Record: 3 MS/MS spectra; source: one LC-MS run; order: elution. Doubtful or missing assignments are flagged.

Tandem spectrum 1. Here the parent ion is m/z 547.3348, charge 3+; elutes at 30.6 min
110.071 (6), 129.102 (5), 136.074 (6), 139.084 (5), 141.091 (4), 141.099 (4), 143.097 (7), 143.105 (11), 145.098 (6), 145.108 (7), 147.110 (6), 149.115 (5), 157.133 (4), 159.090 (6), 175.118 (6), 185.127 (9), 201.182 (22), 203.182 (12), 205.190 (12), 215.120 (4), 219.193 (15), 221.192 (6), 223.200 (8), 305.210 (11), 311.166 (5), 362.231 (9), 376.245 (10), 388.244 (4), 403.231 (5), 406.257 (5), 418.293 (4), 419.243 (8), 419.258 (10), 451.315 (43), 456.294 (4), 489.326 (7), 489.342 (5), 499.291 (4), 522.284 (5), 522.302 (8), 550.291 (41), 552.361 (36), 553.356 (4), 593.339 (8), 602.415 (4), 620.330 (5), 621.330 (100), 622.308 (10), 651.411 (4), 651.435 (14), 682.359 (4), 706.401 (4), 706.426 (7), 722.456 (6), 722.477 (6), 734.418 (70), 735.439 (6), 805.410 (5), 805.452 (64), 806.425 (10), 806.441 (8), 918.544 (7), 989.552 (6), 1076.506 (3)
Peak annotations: 621.33 is b4 | 734.42 is b5 | 805.45 is b6 | 451.32 is y1 | 550.29 is b3 | 552.36 is y2 | 651.44 is y3 | 305.21 is cleaved tag | 419.26 is b2 | 362.23 is b1 | 185.13 is internal AL | 522.30 is a3 | 593.34 is a4 | 918.54 is b7 | 722.48 is y4 | 157.13 is internal AL-CO
Best match: (+304.21)-GGMALALAVTK(+304.21)
Confidence in the match: 99%
Molecular formula: C59[13C]14H130N18[15N]2O19S; Protein match: TROVE domain-containing protein (RO60, A0ABI7Y3N1); Protein positions: 169-179

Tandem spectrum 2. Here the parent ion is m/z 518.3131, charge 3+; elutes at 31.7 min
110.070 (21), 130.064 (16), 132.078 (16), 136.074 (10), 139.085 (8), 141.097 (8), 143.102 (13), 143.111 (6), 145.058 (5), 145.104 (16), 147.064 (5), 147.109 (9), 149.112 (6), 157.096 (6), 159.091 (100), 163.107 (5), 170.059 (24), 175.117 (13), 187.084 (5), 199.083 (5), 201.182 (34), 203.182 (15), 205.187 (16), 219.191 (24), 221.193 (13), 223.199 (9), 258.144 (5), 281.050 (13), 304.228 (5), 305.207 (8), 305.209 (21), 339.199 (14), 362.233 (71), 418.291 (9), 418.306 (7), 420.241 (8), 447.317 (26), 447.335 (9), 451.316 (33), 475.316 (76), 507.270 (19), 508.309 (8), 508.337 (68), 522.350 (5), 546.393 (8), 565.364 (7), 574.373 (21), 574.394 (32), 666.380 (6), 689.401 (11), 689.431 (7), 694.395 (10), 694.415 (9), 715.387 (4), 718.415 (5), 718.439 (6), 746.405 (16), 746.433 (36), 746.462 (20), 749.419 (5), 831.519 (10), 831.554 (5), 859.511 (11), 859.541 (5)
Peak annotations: 508.34 is y2 | 451.32 is y1 | 574.39 is b3 | 305.21 is cleaved tag | 859.51 is b6 | 694.40 is y4 | 831.52 is a6 | 546.39 is a3
Best match: (+304.21)-VLGIDGGEGK(+304.21)
Confidence in the match: 35%

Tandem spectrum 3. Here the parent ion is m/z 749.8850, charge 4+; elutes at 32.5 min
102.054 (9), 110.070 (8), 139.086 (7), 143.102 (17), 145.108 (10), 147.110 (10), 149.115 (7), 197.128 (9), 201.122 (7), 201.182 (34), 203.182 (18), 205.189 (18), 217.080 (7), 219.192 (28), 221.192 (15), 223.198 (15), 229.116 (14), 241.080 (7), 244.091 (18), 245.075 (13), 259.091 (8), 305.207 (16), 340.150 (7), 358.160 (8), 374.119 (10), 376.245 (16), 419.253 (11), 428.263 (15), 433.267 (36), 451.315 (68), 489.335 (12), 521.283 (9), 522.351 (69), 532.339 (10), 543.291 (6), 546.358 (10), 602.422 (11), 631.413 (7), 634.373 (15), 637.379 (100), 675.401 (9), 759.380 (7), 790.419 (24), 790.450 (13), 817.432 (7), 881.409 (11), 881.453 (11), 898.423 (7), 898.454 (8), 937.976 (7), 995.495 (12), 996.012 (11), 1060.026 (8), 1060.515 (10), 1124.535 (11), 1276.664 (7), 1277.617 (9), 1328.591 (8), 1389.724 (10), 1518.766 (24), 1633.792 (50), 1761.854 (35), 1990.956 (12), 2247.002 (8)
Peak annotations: 637.38 is y3 | 522.35 is y2 | 451.32 is y1 | 433.27 is b1 | 790.42 is b4 | 1389.72 is b9 | 374.12 is internal EDE | 546.36 is b2 | 675.40 is b3 | 102.05 is imm. E | 358.16 is internal LED | 759.38 is b10++ | 340.15 is internal LED-H2O | 1276.66 is b8
Best match: (+304.21)-QLEDERNSLQDQLDEEIDAK(+304.21)
Confidence in the match: 90%
Molecular formula: C111[13C]14H206N34[15N]2O48; Protein match: Myosin heavy chain 11 (MYH11, A0ABI7XLU1); Protein positions: 1347-1366

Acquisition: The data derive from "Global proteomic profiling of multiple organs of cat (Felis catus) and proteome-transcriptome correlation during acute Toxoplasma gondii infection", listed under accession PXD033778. The specimen is from Felis catus. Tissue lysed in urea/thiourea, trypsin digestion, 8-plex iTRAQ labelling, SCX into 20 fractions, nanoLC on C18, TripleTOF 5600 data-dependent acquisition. Recorded for this sample: time: 7 days post-infection. Enzyme: trypsin. The instrument used was TripleTOF 5600.